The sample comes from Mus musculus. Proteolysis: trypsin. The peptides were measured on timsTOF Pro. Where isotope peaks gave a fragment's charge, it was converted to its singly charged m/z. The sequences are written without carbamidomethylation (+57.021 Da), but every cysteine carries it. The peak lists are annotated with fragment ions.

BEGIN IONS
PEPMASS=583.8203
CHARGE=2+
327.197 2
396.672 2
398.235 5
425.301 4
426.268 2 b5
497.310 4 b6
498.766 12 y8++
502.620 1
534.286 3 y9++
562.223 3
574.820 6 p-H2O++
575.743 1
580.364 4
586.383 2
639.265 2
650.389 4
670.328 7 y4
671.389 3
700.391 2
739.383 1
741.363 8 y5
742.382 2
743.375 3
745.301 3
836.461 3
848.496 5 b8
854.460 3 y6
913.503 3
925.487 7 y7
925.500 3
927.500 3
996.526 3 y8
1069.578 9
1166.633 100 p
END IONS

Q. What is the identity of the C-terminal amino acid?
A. H, that is, histidine.

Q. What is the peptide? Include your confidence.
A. VAAALAHK[hydroxyisobutyryl]YH (fairly high)

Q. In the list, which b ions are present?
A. b5, b6 and b8.

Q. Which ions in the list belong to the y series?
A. y4, y5, y6, y7, y8 and y9.